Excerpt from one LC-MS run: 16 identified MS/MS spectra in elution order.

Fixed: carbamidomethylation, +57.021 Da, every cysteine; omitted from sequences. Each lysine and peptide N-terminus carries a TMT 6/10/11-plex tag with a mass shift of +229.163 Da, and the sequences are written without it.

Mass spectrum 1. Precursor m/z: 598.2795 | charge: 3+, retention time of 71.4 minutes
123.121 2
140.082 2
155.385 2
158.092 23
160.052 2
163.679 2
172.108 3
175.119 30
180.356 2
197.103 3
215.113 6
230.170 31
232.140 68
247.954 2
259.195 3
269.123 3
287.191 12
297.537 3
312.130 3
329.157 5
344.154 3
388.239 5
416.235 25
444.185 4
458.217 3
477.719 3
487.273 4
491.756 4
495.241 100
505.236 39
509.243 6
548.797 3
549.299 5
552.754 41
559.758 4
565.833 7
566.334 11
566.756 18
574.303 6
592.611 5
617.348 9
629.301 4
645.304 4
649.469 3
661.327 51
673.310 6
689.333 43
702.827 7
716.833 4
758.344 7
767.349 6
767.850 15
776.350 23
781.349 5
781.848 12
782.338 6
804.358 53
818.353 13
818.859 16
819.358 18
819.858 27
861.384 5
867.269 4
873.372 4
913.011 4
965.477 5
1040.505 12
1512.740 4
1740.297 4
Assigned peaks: y1-NH3 = 158.092, y1 = 175.119, y2-NH3 = 215.113, tag ion = 230.170, y2 = 232.140, a1 = 259.195, b1 = 287.191, int(DGR) = 329.157, y3-NH3 = 344.154, a2 = 388.239, b2 = 416.235, int(DDGR) = 444.185, y9-NH3 2+ = 458.217, y10 2+ = 495.241, y5 = 505.236, b8 2+ = 509.243, y11 2+ = 552.754, b9 2+ = 566.756, b4 = 574.303, y7 = 661.327, b12 2+ = 673.310, b5 = 689.333, b13 2+ = 716.833, y8-H2O = 758.344, y8 = 776.350, b14 2+ = 781.349, b6 = 804.358, b7 = 861.384
Match: GETGDDGRDGVGSEGR (0.99)

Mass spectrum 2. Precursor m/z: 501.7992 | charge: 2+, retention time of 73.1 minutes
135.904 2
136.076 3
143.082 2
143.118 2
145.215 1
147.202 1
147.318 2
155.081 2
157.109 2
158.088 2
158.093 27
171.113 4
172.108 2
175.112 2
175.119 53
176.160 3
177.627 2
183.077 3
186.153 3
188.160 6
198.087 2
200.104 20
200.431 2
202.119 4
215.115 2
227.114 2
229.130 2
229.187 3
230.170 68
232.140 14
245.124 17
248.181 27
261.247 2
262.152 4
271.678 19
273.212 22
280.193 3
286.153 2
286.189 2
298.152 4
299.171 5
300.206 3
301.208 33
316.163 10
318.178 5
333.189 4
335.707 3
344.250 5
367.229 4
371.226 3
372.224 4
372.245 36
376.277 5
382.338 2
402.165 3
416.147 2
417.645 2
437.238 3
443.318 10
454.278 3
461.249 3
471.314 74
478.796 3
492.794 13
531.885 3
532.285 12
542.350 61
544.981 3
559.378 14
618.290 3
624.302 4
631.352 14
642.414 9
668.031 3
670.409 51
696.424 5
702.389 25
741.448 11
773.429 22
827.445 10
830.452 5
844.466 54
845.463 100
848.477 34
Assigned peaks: int(AV-CO) = 143.118, y1-H2O = 157.109, y1-NH3 = 158.093, int(AV) = 171.113, int(AQ-CO) = 172.108, y1 = 175.119, int(AQ) = 200.104, tag ion = 230.170, y2-NH3 = 245.124, y2 = 262.152, a1 = 273.212, int(VAQ) = 299.171, b1 = 301.208, y3-NH3 = 316.163, y3 = 333.189, a2 = 344.250, b2 = 372.245, a3 = 443.318, y4 = 461.249, b3 = 471.314, precursor-H2O 2+ = 492.794, y5 = 532.285, b4 = 542.350, y6 = 631.352, a5 = 642.414, b5 = 670.409, y7 = 702.389, b6 = 741.448
Match: AAVAQASR (0.99)

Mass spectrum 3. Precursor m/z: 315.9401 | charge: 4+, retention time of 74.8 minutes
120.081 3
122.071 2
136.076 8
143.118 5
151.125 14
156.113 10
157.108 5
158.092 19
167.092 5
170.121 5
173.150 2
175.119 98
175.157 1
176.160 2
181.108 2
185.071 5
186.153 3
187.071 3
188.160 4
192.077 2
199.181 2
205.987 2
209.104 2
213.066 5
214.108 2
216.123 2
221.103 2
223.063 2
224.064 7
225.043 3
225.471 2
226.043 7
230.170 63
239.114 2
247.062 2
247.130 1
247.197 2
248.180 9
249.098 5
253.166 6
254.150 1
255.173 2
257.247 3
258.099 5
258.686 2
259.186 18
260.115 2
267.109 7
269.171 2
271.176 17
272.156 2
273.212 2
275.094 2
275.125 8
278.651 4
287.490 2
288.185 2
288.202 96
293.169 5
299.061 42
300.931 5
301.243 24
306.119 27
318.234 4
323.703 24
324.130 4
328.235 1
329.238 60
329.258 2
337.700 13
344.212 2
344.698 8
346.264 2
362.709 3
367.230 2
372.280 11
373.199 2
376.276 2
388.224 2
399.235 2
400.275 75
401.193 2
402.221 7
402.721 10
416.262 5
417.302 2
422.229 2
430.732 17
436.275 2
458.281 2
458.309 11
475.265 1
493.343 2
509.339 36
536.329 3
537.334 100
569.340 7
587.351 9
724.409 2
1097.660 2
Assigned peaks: y1-H2O = 157.108, y1-NH3 = 158.092, y1 = 175.119, int(AH-CO) = 181.108, int(EG) = 187.071, int(AH) = 209.104, y7 4+ = 216.123, b4 3+ = 225.471, tag ion = 230.170, int(HE-CO) = 239.114, int(HH-CO) = 247.130, int(HE-H2O) = 249.098, int(HE) = 267.109, b3 2+ = 269.171, y2-NH3 = 271.176, int(HH) = 275.125, b6 3+ = 287.490, y2 = 288.202, a1 = 301.243, int(HEG-H2O) = 306.119, int(HEG) = 324.130, b1 = 329.238, b4 2+ = 337.700, y6 2+ = 362.709, a2 = 372.280, b2 = 400.275, b5 2+ = 402.221, y7-H2O 2+ = 422.229, b6 2+ = 430.732, y4 = 458.309, a3 = 509.339, b3 = 537.334, y5-H2O = 569.340, y5 = 587.351, y6 = 724.409
Match: VAHHEGLIR (0.99)

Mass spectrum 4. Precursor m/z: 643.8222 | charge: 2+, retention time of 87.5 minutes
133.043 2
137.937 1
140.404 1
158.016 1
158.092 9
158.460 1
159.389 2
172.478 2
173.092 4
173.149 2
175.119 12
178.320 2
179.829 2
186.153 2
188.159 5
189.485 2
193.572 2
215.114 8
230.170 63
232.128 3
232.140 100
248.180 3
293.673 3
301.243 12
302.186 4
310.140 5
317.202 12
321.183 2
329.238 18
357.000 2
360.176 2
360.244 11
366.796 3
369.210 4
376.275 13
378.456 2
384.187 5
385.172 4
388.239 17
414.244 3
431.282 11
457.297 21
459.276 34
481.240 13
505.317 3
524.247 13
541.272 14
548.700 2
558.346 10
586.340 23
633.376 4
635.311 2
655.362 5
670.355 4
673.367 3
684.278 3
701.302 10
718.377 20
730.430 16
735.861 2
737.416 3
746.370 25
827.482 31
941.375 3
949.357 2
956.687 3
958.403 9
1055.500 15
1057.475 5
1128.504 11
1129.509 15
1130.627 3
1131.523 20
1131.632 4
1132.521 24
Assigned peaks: immonium C(cam) = 133.043, y1-NH3 = 158.092, y1 = 175.119, y2-NH3 = 215.114, tag ion = 230.170, y2 = 232.140, a1 = 301.243, int(PPD) = 310.140, b1 = 329.238, b2 = 457.297, y5-NH3 = 524.247, y5 = 541.272, a3 = 558.346, b3 = 586.340, precursor-NH3 2+ = 635.311, y6-NH3 = 684.278, y6 = 701.302, a4 = 718.377, b4 = 746.370, y8-NH3 = 941.375, y8 = 958.403, b7 = 1055.500
Match: VQECPPDGR (0.99)

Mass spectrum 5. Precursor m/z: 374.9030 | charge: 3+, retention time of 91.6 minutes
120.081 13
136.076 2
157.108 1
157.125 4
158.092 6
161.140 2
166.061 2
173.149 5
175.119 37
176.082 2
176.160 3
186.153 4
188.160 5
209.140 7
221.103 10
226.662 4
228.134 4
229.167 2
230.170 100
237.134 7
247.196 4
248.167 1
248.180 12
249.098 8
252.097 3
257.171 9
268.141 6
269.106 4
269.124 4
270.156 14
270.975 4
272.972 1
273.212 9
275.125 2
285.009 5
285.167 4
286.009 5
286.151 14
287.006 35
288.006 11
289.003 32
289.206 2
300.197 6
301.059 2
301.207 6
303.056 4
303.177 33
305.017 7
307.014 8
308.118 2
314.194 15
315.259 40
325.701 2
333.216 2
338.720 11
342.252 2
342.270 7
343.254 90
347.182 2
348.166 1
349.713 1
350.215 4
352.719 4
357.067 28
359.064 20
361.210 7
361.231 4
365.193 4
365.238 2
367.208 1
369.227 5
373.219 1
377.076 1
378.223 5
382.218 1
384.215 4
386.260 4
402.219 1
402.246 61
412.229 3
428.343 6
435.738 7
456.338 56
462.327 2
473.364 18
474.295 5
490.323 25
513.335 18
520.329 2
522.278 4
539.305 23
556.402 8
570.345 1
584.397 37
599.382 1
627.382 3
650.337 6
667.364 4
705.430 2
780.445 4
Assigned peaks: y1-H2O = 157.108, y1-NH3 = 158.092, y1 = 175.119, int(HV-CO) = 209.140, int(VQ) = 228.134, tag ion = 230.170, int(HV) = 237.134, y4 2+ = 270.156, y2-H2O = 285.167, y2-NH3 = 286.151, y2 = 303.177, a1 = 315.259, b1 = 343.254, b4-NH3 2+ = 352.719, b4 2+ = 361.231, int(QHV) = 365.193, precursor-NH3 3+ = 369.227, y6-NH3 2+ = 382.218, y3 = 402.246, a2 = 428.343, b2 = 456.338, y4-NH3 = 522.278, y4 = 539.305, a3 = 556.402, b3 = 584.397, y5-NH3 = 650.337, y5 = 667.364, y6 = 780.445
Match: ILQHVQR (0.99)

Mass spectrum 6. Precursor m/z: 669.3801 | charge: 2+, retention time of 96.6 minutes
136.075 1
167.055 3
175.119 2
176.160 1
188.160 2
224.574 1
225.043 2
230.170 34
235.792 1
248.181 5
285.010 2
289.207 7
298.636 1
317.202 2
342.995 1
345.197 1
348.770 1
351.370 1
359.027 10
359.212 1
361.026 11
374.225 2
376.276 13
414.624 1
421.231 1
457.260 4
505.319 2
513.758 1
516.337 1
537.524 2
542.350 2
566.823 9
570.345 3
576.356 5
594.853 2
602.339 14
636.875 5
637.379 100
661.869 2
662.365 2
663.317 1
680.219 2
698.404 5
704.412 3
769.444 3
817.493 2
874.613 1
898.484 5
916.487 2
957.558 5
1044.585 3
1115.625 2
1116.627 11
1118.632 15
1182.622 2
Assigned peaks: tag ion = 230.170, a1 = 289.207, b1 = 317.202, b2 = 374.225, y1 = 376.276, b3-CH4SO = 457.260, y2 = 505.319, b4-CH4SO = 570.345, y3 = 576.356, precursor-CH4SO 2+ = 637.379, b5-CH4SO = 698.404, y4 = 704.412, b6-CH4SO = 769.444, y5 = 817.493, b7-CH4SO = 898.484, y7-CH4SO = 957.558
Match: SGM(ox)LQAEK (0.90)

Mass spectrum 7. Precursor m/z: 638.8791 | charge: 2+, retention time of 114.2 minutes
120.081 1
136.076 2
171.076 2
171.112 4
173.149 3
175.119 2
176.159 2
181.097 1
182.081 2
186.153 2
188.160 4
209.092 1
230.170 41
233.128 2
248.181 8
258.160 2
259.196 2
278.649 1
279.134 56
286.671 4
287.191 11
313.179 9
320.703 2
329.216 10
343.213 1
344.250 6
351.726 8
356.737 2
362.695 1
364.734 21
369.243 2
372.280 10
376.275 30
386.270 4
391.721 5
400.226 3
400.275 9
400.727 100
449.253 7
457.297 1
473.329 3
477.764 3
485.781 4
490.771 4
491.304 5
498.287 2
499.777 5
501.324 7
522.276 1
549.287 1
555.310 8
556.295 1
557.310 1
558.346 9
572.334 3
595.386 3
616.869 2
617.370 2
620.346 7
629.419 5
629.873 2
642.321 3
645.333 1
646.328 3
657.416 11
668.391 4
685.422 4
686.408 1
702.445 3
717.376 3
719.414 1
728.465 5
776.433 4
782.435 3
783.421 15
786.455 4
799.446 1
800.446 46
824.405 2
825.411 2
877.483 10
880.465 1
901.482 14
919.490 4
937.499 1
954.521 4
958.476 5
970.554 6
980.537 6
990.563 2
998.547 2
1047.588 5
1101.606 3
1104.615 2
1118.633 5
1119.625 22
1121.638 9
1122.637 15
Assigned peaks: tag ion = 230.170, a1 = 259.196, b1 = 287.191, a2 = 372.280, y1 = 376.275, b2 = 400.275, a3 = 473.329, y2 = 491.304, b3 = 501.324, b4 = 558.346, y3 = 620.346, a5 = 629.419, precursor-H2O 2+ = 629.873, b5 = 657.416, y4 = 719.414, y5 = 776.433, b6 = 786.455, y6 = 877.483, b7 = 901.482, y7 = 990.563
Match: GITGVEDK (0.99)

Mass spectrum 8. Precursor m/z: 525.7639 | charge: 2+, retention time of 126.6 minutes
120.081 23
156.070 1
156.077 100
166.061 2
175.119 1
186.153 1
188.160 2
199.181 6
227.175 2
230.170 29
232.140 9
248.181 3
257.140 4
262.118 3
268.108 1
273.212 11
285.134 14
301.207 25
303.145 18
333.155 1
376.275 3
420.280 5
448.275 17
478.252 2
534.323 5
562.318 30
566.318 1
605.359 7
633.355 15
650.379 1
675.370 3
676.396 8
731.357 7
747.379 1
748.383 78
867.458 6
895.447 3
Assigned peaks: immonium F = 120.081, y1 = 156.077, tag ion = 230.170, int(FN) = 262.118, a1 = 273.212, y2-H2O = 285.134, b1 = 301.207, y2 = 303.145, int(FNA) = 333.155, a2 = 420.280, b2 = 448.275, a3 = 534.323, b3 = 562.318, a4 = 605.359, b4 = 633.355, b5-NH3 = 731.357, b5 = 748.383, a6 = 867.458, b6 = 895.447
Match: AFNADFH (0.99)

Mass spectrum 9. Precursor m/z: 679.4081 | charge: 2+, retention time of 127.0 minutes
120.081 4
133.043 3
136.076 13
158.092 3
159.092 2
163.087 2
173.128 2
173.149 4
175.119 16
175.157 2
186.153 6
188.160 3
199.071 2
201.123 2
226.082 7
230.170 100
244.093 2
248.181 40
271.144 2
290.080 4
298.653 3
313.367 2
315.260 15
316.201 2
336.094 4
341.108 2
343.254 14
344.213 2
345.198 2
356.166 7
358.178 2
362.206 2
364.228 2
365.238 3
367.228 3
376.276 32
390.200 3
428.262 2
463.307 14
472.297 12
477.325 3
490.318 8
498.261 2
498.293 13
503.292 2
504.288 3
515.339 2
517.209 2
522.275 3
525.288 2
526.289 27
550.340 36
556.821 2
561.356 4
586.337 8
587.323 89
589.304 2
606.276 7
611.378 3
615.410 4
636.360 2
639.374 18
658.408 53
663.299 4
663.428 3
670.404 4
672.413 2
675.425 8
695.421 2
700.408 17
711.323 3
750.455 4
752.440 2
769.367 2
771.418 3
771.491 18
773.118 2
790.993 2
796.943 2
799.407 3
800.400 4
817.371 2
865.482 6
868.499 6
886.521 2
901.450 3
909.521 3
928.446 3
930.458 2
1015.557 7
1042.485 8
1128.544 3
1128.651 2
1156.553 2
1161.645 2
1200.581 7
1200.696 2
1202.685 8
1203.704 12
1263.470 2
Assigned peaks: tag ion = 230.170, a1 = 315.260, b1 = 343.254, y1 = 376.276, b2 = 472.297, y2 = 490.318, y3 = 561.356, b3 = 587.323, y4 = 658.408, precursor-H2O 2+ = 670.404, a4 = 672.413, b4 = 700.408, y5 = 771.491, b6 = 868.499, y6 = 886.521, y7 = 1015.557
Match: IEDIPANK (0.99)

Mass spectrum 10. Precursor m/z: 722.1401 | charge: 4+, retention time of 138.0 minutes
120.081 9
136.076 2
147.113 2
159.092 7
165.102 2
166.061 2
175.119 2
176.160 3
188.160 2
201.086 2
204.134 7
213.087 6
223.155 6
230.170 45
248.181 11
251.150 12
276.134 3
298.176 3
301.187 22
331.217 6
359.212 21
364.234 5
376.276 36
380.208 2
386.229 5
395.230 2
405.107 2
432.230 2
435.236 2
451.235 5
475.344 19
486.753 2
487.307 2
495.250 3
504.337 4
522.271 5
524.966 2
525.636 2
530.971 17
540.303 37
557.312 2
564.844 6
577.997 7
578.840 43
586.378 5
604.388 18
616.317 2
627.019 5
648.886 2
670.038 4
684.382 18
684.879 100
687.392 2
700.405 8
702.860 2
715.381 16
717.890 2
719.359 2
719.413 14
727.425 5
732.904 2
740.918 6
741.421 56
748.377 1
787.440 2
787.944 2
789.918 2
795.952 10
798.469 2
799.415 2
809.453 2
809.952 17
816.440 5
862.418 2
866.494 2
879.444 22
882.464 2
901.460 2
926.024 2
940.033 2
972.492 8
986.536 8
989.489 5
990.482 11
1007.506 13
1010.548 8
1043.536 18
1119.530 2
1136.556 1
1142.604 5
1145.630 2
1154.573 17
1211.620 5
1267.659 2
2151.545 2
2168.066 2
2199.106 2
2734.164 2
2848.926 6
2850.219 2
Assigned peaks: immonium F = 120.081, int(PD) = 213.087, int(LH-CO) = 223.155, tag ion = 230.170, int(LH) = 251.150, int(FQ) = 276.134, a1 = 331.217, b1 = 359.212, int(LHL) = 364.234, y1 = 376.276, int(CDE) = 405.107, y2 = 475.344, y6-H2O 2+ = 495.250, b10 3+ = 540.303, b3 = 557.312, b11 3+ = 577.997, b6 2+ = 578.840, y3-H2O = 586.378, y3 = 604.388, b12 3+ = 627.019, b8 2+ = 684.879, y9 2+ = 702.860, precursor-NH3 4+ = 717.890, y4 = 719.413, b9-NH3 2+ = 732.904, b9 2+ = 741.421, int(PTQNK) = 798.469, b5 = 799.415, b10 2+ = 809.952, y5-NH3 = 862.418, b11 2+ = 866.494, y5 = 879.444, b12 2+ = 940.033, y6-H2O = 989.489, y6-NH3 = 990.482, y6 = 1007.506, y7-H2O = 1136.556, y7 = 1154.573, y8 = 1267.659
Match: EPTQNKPDLHLFQCDEVK (0.99)

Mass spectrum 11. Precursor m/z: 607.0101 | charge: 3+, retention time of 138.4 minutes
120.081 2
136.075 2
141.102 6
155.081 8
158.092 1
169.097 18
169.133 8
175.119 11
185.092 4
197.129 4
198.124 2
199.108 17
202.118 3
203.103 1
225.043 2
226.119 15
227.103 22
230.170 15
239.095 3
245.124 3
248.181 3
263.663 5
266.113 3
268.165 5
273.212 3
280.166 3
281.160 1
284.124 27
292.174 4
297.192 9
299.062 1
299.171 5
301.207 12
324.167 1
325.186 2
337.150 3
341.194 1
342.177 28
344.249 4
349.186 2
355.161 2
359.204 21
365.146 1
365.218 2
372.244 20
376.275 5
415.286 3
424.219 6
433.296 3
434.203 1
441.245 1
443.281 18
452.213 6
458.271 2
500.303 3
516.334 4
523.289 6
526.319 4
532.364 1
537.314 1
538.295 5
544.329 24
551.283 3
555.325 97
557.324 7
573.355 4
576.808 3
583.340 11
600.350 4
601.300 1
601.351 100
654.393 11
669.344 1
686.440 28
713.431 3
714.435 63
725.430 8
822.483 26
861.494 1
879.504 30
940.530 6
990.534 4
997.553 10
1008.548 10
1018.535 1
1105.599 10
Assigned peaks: int(PA-CO) = 141.102, int(GP) = 155.081, y1-NH3 = 158.092, int(PA) = 169.097, int(VP-CO) = 169.133, y1 = 175.119, int(PS) = 185.092, int(VP) = 197.129, int(PE-CO) = 199.108, int(GPA) = 226.119, int(PE) = 227.103, tag ion = 230.170, y2-NH3 = 245.124, int(PEG-H2O) = 266.113, int(GLP) = 268.165, a1 = 273.212, int(PEG) = 284.124, b1 = 301.207, int(GPAV) = 325.186, y3-H2O = 341.194, y3-NH3 = 342.177, a2 = 344.249, int(EGPA) = 355.161, y3 = 359.204, int(PAVP) = 365.218, b2 = 372.244, a3 = 415.286, y4-NH3 = 441.245, b3 = 443.281, int(PEGPA) = 452.213, y4 = 458.271, a4 = 516.334, b4-H2O = 526.319, y5-H2O = 537.314, y5-NH3 = 538.295, b4 = 544.329, int(PEGPAV) = 551.283, y5 = 555.325, a5 = 573.355, b5-H2O = 583.340, b5 = 601.351, y6 = 654.393, a6 = 686.440, b6 = 714.435, y7 = 725.430, y8 = 822.483, y9-H2O = 861.494, y9 = 879.504, b8 = 940.530, y10-H2O = 990.534, b9 = 997.553, y10 = 1008.548, y11 = 1105.599
Match: AAATGLPEGPAVPVPSR (0.90)

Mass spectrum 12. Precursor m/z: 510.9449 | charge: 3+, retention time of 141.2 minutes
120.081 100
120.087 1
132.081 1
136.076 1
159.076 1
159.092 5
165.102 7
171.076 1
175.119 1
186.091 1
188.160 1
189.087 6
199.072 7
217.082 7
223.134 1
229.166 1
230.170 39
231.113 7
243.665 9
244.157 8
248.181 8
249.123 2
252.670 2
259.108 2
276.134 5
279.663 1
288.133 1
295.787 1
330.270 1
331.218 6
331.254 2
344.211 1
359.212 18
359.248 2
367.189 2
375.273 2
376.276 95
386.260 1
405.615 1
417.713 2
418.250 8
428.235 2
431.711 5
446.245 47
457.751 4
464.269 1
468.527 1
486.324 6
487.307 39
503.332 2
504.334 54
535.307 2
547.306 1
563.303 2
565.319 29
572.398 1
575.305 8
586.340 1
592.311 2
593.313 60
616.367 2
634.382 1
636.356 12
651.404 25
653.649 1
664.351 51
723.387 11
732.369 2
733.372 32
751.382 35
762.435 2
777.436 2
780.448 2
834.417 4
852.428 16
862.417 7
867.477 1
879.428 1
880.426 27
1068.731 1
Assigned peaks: immonium F = 120.081, int(AS) = 159.076, int(SE-CO) = 189.087, int(SE-H2O) = 199.072, int(SE) = 217.082, tag ion = 230.170, y2-NH3 2+ = 244.157, y2 2+ = 252.670, int(FQ) = 276.134, a1 = 331.218, b1 = 359.212, y1-NH3 = 359.248, y1 = 376.276, a2 = 418.250, b2-H2O = 428.235, b2 = 446.245, y2-H2O = 486.324, y2-NH3 = 487.307, y2 = 504.334, a3 = 565.319, b3-H2O = 575.305, b3 = 593.313, y3-NH3 = 634.382, a4 = 636.356, y3 = 651.404, b4 = 664.351, a5 = 723.387, b5-H2O = 733.372, b5 = 751.382, y4-H2O = 762.435, y4 = 780.448, a6 = 852.428, b6-H2O = 862.417, y5 = 867.477, b6 = 880.426
Match: ESFASEFQK (0.99)

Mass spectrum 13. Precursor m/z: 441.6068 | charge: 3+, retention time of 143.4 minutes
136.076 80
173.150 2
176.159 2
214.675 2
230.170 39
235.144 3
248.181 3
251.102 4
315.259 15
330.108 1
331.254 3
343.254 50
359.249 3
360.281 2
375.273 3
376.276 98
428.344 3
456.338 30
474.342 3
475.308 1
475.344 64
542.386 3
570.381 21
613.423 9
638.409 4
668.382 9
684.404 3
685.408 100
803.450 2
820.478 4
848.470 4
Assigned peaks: immonium Y = 136.076, tag ion = 230.170, a1 = 315.259, b1 = 343.254, y1-NH3 = 359.249, y1 = 376.276, a2 = 428.344, b2 = 456.338, y2 = 475.344, a3 = 542.386, b3 = 570.381, y3 = 638.409, b4-NH3 = 668.382, b4 = 685.408, a5 = 820.478, b5 = 848.470
Match: LINDYVK (0.99)

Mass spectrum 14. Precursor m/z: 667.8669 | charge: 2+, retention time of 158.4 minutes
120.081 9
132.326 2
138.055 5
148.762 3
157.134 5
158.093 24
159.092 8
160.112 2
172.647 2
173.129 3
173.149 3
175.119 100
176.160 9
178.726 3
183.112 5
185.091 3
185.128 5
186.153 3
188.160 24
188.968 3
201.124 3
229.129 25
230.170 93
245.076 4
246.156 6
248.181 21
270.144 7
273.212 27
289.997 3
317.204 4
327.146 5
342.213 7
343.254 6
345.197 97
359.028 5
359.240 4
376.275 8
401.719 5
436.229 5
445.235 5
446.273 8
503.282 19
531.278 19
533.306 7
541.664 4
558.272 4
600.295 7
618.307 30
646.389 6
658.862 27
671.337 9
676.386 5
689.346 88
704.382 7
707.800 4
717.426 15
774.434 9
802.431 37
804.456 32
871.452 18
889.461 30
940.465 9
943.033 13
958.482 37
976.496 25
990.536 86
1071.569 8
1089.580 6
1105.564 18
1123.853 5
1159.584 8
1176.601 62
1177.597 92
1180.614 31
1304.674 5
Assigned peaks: int(AL-CO) = 157.134, y1-NH3 = 158.093, immonium W = 159.092, int(LS-CO) = 173.129, y1 = 175.119, int(LS-H2O) = 183.112, int(AL) = 185.128, int(LS) = 201.124, y2-NH3 = 229.129, tag ion = 230.170, y2 = 246.156, a1 = 317.204, y3-NH3 = 342.213, b1 = 345.197, y3 = 359.240, y4 = 446.273, a2 = 503.282, b2 = 531.278, y5 = 533.306, b3-H2O = 600.295, b3 = 618.307, y6 = 646.389, precursor-H2O 2+ = 658.862, b4-H2O = 671.337, b4 = 689.346, y7 = 717.426, a5 = 774.434, b5 = 802.431, y8 = 804.456, b6-H2O = 871.452, b6 = 889.461, b7-H2O = 958.482, b7 = 976.496, y9 = 990.536, b8-H2O = 1071.569, b8 = 1089.580
Match: DWSALSSLAR (0.99)

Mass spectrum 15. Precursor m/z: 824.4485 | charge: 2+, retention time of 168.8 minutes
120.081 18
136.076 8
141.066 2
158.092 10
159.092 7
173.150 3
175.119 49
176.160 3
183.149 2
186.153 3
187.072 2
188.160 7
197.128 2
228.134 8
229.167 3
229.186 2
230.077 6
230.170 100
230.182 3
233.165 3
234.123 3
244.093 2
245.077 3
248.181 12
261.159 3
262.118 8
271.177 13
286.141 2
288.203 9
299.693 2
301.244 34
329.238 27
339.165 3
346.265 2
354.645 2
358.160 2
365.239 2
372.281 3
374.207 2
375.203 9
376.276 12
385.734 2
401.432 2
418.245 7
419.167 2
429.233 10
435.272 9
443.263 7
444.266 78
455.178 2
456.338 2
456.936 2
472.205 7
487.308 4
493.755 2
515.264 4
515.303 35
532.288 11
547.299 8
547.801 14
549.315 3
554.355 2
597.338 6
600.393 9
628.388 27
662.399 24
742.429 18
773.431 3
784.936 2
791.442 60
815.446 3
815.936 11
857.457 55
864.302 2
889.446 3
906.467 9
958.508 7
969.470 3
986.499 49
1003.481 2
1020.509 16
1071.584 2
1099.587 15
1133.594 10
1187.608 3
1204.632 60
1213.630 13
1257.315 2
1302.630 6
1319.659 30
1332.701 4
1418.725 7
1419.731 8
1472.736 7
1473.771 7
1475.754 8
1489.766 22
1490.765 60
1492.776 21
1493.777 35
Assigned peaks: immonium F = 120.081, y1-NH3 = 158.092, y1 = 175.119, int(DA) = 187.072, int(LN) = 228.134, int(ND) = 230.077, tag ion = 230.170, int(FL-CO) = 233.165, int(NF-CO) = 234.123, int(DE) = 245.077, int(FL) = 261.159, int(NF) = 262.118, y2-NH3 = 271.177, y2 = 288.203, a1 = 301.244, b1 = 329.238, int(DEI) = 358.160, int(INF) = 375.203, y3-NH3 = 418.245, y3 = 435.272, b2 = 444.266, int(LNDE) = 472.205, a3 = 487.308, b3 = 515.303, y4-NH3 = 532.288, y4 = 549.315, a4 = 600.393, b4 = 628.388, y5 = 662.399, b5 = 742.429, y6-H2O = 773.431, y6 = 791.442, precursor-H2O 2+ = 815.446, precursor-NH3 2+ = 815.936, b6 = 857.457, y7-NH3 = 889.446, y7 = 906.467, a7 = 958.508, b7-NH3 = 969.470, b7 = 986.499, y8-NH3 = 1003.481, y8 = 1020.509, a8 = 1071.584, b8 = 1099.587, y9 = 1133.594, y10-NH3 = 1187.608, y10 = 1204.632, b9 = 1213.630, y11-NH3 = 1302.630, y11 = 1319.659, b11 = 1473.771
Match: VDALNDEINFLR (0.99)

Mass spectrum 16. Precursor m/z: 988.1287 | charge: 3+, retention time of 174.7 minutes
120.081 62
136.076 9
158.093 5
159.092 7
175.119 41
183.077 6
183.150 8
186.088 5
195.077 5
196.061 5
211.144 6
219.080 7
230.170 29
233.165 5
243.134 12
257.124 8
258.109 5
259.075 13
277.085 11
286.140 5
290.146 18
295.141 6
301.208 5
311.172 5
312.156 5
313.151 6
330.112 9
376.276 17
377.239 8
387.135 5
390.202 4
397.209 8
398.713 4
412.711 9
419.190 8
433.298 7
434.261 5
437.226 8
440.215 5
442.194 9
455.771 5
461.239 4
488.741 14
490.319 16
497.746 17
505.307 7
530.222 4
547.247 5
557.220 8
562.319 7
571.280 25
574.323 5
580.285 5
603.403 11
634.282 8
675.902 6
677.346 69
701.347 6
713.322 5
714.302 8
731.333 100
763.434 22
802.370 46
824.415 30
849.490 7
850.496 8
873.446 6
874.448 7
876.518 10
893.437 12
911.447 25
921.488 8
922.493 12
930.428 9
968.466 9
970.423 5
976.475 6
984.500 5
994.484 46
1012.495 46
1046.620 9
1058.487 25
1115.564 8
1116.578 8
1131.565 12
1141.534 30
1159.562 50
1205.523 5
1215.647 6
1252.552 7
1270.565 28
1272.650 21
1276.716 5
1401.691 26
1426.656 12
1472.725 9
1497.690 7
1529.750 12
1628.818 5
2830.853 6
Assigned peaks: immonium F = 120.081, y1-NH3 = 158.093, y1 = 175.119, int(GQ) = 186.088, int(M(ox)A) = 219.080, tag ion = 230.170, int(LE) = 243.134, int(AGQ) = 257.124, int(QE) = 258.109, int(EM(ox)-H2O) = 259.075, int(EM(ox)) = 277.085, int(GVE) = 286.140, y2 = 290.146, int(PSQ-H2O) = 295.141, int(PSQ) = 313.151, b1 = 377.239, int(FLE) = 390.202, y3 = 419.190, b2 = 434.261, int(PSQE) = 442.194, int(FLEA) = 461.239, y4-NH3 = 530.222, y4 = 547.247, int(PSQED) = 557.220, b3 = 562.319, y5 = 634.282, b4 = 677.346, y6-H2O = 713.322, y6-NH3 = 714.302, y6 = 731.333, y7 = 802.370, b5 = 824.415, b6-H2O = 893.437, b6 = 911.447, y8 = 930.428, y9-NH3 = 970.423, a7 = 984.500, b7-H2O = 994.484, b7 = 1012.495, y10 = 1058.487, a8 = 1131.565, b8 = 1159.562, y11 = 1205.523, y12-CH4SO = 1270.565, b9 = 1272.650, b10 = 1401.691, y14-CH4SO = 1426.656, b11 = 1472.725, y15-CH4SO = 1497.690, b12 = 1529.750, b13 = 1628.818
Match: FGQDFSTFLEAGVEM(ox)AGQAPSQEDR (0.99)

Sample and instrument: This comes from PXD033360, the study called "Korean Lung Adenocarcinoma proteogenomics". Taxon: Homo sapiens. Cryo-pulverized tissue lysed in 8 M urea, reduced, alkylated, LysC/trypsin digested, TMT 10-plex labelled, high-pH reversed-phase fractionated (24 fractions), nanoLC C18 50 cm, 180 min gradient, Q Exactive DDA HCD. Conditions of this sample: material: lung tissue; clinical group: never-smoker lung adenocarcinoma without EGFR or ALK alteration; extract: tryptic peptides, high-pH reversed-phase fraction, global proteome; fraction: 13. Digestion protease: trypsin. Which instrument and fragmentation? Q Exactive and HCD.